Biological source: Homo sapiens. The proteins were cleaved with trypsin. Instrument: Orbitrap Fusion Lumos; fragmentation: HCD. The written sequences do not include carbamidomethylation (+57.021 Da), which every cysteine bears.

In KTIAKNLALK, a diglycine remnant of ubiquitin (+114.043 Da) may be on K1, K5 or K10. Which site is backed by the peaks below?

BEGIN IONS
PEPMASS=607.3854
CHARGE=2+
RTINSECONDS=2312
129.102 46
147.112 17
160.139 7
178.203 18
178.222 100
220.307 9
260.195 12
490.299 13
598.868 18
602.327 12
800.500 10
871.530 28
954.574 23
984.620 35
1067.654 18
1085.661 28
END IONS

K5 accounts for y7 at 871.530, y8 at 984.620 and y9 at 1085.661, which K1 cannot do. Agreement with y1 at 147.112, y2 at 260.195 and b8 at 954.574 is found for K5 but not for K10. K5 is the site: KTIAK[+114.0429]NLALK.

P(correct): 99%
Matched peaks: y1-H2O 129.102, y8 984.620, y7 871.530, y9 1085.661, b8 954.574, precursor-NH3^2 598.868, b9 1067.654, y1 147.112, y2 260.195, y6 800.500